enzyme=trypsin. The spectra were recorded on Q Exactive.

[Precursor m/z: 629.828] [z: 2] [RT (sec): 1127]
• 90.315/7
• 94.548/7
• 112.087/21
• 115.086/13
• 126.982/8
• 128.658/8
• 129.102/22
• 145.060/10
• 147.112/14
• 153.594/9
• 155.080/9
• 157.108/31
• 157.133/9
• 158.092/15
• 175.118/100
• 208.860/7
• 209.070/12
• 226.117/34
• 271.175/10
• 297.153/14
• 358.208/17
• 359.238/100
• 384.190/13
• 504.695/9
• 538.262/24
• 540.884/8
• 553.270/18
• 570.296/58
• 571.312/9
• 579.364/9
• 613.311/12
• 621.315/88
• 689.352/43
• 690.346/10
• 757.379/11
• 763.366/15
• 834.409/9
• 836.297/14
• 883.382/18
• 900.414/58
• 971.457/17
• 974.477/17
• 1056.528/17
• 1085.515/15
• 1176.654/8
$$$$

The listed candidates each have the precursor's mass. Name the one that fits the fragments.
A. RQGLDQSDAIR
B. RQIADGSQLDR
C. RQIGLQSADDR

It's A: RQGLDQSDAIR.

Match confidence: confident, 99%
Peak identities:
ion	m/z
immonium R-NH3	112.09
y1-H2O	157.11
y1-NH3	158.09
y1	175.12
y2-NH3	271.18
y3	359.24
b7-H2O²⁺	384.19
b5-NH3	553.27
b5	570.30
p-NH3²⁺	621.32
y6	689.35
b8-NH3	883.38
b8	900.41
b9	971.46
y9	974.48
y10-NH3	1085.52